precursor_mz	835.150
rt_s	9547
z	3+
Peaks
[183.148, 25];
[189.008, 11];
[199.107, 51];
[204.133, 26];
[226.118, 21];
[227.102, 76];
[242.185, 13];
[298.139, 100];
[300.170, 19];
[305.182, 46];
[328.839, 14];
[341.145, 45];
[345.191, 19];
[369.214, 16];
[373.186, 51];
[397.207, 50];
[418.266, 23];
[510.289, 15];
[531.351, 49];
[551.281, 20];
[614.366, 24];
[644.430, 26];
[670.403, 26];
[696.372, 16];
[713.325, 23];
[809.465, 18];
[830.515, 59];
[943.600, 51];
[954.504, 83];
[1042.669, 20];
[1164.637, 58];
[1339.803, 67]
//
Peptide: KLPGAFPGGEPLPEAVLWLLLTGK (confident, 99%)
Modifications: none | Formula: C121H191N27O30 | Theoretical neutral mass: 2502.4250 Da | Explained intensity: 89% | Backbone bonds with an ion: 12 of 23 | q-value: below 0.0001 | Precursor neutral mass: 2502.428 Da | Stretches of unproven order: K1-L2, P3-F6, P7-E10, P11-L12, P13-A15, G23-K24
Interpreted peaks:
internal EP-CO	199.11
y2	204.13
internal PGA	226.12
internal EP	227.10
b2	242.19
internal PEA	298.14
internal LW	300.17
y3	305.18
internal PGGE	341.15
internal PGAF	373.19
internal GEPL	397.21
y4	418.27
internal PEAVL	510.29
y5	531.35
internal PGGEPL	551.28
b6	614.37
y6	644.43
y12++	670.40
internal PEAVLW	696.37
y7	830.52
y8	943.60
b10	954.50
y9	1042.67
b12	1164.64
y12	1339.80

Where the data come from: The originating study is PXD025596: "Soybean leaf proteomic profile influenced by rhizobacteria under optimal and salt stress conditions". The sample was taken from Glycine max. Digestion protease: trypsin. Mass spectrometer used: Q Exactive HF.